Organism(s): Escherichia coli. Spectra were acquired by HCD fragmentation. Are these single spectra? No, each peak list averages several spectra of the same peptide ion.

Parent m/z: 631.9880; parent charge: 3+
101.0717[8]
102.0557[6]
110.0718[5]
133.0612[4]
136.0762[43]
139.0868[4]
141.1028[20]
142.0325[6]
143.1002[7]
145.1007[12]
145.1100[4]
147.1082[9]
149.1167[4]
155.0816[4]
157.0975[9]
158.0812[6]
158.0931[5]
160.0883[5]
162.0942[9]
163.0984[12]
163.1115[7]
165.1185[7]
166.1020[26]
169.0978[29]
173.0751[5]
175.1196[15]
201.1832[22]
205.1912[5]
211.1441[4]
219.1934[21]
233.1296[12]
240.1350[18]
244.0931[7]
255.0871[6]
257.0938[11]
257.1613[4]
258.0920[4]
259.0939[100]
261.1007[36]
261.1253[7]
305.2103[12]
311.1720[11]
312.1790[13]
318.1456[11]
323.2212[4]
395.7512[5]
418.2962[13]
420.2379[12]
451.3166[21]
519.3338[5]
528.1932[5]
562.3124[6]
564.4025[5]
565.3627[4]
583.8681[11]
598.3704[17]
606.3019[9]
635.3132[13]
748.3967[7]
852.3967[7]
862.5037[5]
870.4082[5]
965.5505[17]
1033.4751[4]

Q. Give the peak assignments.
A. 175.1196 (y(1) +R) | 160.0883 (y(3)++ +SG) | 635.3132 (y(6) +NTT) | 748.3967 (y(7) +I) | 420.2379 (b(1) +[iTRAQ8plex]-N[Deamidated]) | 606.3019 (b(3) +GE) | 870.4082 (b(5) +YT) | 1033.4751 (b(6) +Y) | 158.0931 (y(1)-NH3) | 852.3967 (b(5)-H2O) | 102.0557 (Imm-E) | 136.0762 (Imm-Y) | 305.2103 (whole tag)

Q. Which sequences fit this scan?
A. {"[iTRAQ8plex]-N[Deamidated]GEYTYIINTTSGR": "99%"}

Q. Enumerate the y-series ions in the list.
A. y1, y3, y6 and y7.

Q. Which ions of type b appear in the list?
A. b1, b3, b5 and b6.